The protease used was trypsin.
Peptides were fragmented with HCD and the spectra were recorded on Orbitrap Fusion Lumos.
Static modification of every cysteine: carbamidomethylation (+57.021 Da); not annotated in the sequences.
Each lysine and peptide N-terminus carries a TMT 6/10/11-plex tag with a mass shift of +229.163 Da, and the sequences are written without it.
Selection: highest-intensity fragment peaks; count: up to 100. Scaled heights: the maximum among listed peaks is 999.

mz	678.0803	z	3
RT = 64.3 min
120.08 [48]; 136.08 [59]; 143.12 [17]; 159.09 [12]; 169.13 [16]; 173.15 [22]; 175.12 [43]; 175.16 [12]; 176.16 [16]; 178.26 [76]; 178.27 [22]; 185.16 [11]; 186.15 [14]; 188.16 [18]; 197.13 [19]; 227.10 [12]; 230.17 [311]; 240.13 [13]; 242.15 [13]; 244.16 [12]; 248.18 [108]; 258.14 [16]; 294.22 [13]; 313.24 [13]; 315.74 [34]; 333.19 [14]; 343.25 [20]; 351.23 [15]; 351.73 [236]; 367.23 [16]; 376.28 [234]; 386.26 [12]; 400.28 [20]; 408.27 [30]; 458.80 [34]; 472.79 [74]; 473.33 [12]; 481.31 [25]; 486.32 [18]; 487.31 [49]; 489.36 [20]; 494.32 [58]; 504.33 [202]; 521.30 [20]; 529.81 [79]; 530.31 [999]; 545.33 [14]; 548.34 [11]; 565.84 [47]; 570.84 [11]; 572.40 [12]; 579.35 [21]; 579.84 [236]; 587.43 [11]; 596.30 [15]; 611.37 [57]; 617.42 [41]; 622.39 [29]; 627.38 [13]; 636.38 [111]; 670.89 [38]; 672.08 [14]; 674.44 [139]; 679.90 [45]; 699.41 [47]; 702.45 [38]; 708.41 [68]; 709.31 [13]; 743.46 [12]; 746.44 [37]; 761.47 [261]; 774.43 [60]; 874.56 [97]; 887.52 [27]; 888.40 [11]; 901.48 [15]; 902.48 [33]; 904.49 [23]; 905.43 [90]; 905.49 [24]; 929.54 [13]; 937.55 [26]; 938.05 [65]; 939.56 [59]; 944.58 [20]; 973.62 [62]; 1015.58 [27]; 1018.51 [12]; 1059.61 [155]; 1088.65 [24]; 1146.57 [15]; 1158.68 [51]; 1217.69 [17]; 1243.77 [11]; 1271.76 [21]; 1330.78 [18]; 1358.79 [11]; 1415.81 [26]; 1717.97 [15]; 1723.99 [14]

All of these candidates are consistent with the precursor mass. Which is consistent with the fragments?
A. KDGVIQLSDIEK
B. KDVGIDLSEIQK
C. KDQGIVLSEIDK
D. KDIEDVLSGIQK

Candidate D, KDIEDVLSGIQK. The matched b and y ions number 7 for A, 11 for B, 7 for C and 27 for D.

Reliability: 0.99
Fragment ions:
230.17,cleaved tag
240.13,internal LSG-H2O
242.15,internal IQ
244.16,y_2-NH3^2
258.14,internal LSG
294.22,b_1^2
351.73,b_2^2
376.28,y_1
408.27,b_3^2
472.79,b_4^2
486.32,y_2-H2O
504.33,y_2
521.30,b_5-H2O^2
530.31,b_5^2
570.84,b_6-H2O^2
579.84,b_6^2
587.43,b_1
617.42,y_3
627.38,b_7-H2O^2
636.38,b_7^2
670.89,b_8-H2O^2
672.08,p-H2O^3
674.44,y_4
679.90,b_8^2
699.41,b_9-H2O^2
702.45,b_2
708.41,b_9^2
743.46,y_5-H2O
761.47,y_5
874.56,y_6
944.58,b_4
973.62,y_7
1059.61,b_5
1088.65,y_8
1158.68,b_6
1217.69,y_9
1243.77,a_7
1271.76,b_7
1330.78,y_10
1358.79,b_8
1415.81,b_9